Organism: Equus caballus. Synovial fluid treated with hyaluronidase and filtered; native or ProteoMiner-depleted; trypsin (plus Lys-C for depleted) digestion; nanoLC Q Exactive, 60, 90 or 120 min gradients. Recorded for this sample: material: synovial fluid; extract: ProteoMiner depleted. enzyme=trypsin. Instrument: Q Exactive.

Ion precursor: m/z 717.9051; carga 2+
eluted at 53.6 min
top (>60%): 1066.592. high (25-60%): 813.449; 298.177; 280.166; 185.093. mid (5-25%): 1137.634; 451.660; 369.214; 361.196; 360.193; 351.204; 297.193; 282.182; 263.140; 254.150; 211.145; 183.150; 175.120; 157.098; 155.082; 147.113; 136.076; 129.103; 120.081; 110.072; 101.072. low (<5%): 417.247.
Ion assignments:
y_1: 175.12
y_3: 417.25
y_7: 813.45
y_10: 1066.59
y_11: 1137.63
b_2: 185.09
b_3: 298.18
b_4: 369.21
b_3-H2O: 280.17
b_4-H2O: 351.20
a_2: 157.10
int. PG: 155.08
int. PL-CO: 183.15
int. PL: 211.15
int. PGV: 254.15
int. PLA: 282.18
Suggested sequence: SPLAPGVPAVELER
Conf.: probable, 90%
Mods: none
Molecular formula: C64H107N17O20
Calculated mass: 1433.7878 Da
Share of listed intensity explained: 77%
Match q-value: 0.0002
From protein: RING-type E3 ubiquitin transferase (RNF114, A0A9L0RC26)
Neutral mass: 1433.796 Da
Order not fixed by the main ion series: S1-P2, P5-V7, P8-E11, L12-E13